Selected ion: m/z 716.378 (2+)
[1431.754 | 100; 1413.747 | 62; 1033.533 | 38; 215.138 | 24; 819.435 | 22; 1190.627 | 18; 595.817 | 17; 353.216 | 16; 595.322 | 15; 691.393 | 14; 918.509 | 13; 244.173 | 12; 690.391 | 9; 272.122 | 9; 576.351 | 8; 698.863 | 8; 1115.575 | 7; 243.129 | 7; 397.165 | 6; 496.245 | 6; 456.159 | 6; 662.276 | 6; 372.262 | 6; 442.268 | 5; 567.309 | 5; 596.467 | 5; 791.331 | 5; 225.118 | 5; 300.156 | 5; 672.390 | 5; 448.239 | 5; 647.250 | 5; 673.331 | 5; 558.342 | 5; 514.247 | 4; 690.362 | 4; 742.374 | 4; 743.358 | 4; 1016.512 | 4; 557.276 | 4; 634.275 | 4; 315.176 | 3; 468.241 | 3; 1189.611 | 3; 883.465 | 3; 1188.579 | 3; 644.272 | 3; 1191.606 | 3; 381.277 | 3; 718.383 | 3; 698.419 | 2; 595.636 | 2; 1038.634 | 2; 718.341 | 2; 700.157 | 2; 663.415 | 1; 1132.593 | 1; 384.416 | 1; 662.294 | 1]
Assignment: EIGVDVENGFKPK
Confidence: firm
Alternative assignments: n/a
Elemental formula: C64H102N16O21
Cleavages seen: 9 of 12
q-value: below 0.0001
Taxon: Flavobacterium johnsoniae
Measured neutral mass: 1430.741 Da
Ion assignments: precursor+ 1431.754 | y9+ 1033.533 | a2+ 215.138 | y7+ 819.435 | y11++ 595.322 | y8+ 918.509 | y6+ 690.391 | GVD internal 272.122 | y5+ 576.351 | y10-NH3+ 1115.575 | b5-H2O+ 496.245 | y3+ 372.262 | b3+ 300.156 | b5+ 514.247 | b7+ 742.374 | y9-NH3+ 1016.512 | y11+ 1189.611 | b11+ 1188.579 | y10+ 1132.593

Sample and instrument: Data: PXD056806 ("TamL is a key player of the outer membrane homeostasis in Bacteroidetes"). In terms of species, the sample is from Flavobacterium johnsoniae. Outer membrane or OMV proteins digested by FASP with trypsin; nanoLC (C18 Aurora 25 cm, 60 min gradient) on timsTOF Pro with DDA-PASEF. Sample conditions: medium: CYE medium. enzyme=trypsin. The instrument was timsTOF Pro.